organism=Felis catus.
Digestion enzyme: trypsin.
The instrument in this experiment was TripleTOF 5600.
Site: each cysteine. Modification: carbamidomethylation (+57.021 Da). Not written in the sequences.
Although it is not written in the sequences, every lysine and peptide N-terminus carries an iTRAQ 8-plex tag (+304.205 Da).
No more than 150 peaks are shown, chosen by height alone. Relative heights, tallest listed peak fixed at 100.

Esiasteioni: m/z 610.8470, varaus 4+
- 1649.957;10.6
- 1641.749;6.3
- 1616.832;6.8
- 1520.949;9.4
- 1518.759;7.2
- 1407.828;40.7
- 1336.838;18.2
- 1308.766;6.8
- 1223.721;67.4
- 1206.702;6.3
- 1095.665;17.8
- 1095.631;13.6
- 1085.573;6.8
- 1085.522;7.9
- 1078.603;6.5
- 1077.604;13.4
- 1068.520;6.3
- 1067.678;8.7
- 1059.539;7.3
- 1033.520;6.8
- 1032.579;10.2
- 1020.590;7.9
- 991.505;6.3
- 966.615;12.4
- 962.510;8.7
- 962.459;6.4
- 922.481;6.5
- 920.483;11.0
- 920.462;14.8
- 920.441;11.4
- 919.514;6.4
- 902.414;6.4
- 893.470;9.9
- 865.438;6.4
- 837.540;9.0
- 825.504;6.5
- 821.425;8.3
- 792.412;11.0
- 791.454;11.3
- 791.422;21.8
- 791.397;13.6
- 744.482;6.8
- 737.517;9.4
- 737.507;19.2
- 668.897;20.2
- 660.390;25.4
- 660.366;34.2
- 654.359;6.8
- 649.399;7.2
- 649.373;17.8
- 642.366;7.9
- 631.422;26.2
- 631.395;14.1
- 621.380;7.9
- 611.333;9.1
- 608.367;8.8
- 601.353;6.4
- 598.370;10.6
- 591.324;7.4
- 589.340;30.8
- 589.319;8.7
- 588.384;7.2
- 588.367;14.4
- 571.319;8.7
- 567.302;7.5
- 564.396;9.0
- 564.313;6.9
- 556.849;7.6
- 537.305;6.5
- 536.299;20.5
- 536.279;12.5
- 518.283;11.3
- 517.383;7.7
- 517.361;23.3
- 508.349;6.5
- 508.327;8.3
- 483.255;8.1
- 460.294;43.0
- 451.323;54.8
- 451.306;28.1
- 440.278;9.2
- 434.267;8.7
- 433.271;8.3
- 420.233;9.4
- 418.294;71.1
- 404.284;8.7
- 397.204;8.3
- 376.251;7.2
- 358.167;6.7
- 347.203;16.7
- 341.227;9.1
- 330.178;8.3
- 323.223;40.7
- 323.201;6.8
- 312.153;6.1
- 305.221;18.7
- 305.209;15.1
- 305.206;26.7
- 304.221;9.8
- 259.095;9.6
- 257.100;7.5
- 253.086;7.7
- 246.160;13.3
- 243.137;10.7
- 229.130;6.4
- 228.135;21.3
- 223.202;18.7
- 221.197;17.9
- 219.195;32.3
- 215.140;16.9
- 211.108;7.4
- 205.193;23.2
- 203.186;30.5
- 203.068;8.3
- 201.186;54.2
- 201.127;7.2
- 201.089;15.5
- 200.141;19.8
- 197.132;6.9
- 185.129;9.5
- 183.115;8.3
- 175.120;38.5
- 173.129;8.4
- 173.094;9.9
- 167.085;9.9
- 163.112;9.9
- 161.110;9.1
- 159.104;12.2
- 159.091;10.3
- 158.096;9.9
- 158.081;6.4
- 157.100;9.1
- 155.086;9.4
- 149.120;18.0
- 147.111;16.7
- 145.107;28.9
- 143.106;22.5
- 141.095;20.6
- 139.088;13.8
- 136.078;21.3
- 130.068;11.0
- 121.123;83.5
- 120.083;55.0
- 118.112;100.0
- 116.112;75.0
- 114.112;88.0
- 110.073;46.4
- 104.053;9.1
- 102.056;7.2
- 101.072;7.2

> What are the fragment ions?
175.12 → y1
246.16 → y2
347.20 → y3
460.29 → y4
589.34 → y5
660.37 → y6
791.40 → y7
920.44 → y8
1033.52 → y9
737.52 → b1
966.62 → b3
1095.67 → b4
1223.72 → b5
668.90 → b6²⁺
1407.83 → b7
1520.95 → b8
1649.96 → b9
158.10 → y1-NH3
229.13 → y2-NH3
330.18 → y3-NH3
571.32 → y5-H2O
642.37 → y6-H2O
1206.70 → b5-NH3
660.39 → b6-NH3²⁺
101.07 → imm(Q)
102.06 → imm(E)
104.05 → imm(M)
114.11 → tag reporter
116.11 → tag reporter
118.11 → tag reporter
121.12 → tag reporter

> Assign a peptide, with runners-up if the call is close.
KTQEQLALEMAELTAR, 0.99

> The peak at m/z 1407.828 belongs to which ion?
Peak m/z 1407.828 -> b7: the first 7 residues (KTQEQLA), charge 1+.

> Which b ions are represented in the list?
b1, b3, b4, b5, b6, b7, b8 and b9.

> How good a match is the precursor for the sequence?
Calculated m/z: 610.8477; error: -1.1 ppm.

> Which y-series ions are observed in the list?
y1, y2, y3, y4, y5, y6, y7, y8 and y9.